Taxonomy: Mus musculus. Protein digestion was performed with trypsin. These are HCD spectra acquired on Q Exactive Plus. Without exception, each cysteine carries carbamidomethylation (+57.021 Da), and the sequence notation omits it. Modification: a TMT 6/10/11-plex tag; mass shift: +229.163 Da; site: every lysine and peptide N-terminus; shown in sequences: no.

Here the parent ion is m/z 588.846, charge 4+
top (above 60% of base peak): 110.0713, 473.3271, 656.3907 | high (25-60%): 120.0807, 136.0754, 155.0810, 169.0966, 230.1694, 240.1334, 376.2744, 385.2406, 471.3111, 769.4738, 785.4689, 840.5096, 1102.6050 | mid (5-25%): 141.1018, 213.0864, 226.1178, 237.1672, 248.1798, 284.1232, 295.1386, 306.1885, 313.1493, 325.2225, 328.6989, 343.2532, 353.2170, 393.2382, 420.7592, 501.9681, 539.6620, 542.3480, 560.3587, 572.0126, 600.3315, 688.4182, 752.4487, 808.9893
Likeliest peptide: LQANLAFDPAALLPGASPK (0.99)
Modified residues: only the fixed ones
Chemical formula: C103[13C]8H180N24[15N]2O29
Calculated mass: 2351.3619 Da
Bond coverage: 12 of 18
Neutral mass: 2351.355 Da
Annotation: 120.08 [immonium F], 141.10 [internal PA-CO], 155.08 [internal PG], 169.10 [internal PA], 213.09 [internal DP], 226.12 [internal PGA], 230.17 [tag ion], 237.17 [y2++], 240.13 [internal PAA], 284.12 [internal DPA], 313.15 [internal PGAS], 343.25 [b1], 353.22 [internal PAAL], 376.27 [y1], 393.24 [y6++], 471.31 [b2], 473.33 [y2], 542.35 [b3], 560.36 [y3], 656.39 [b4], 688.42 [y5], 752.45 [b5-NH3], 769.47 [b5], 785.47 [y6], 840.51 [b6], 1102.61 [b8]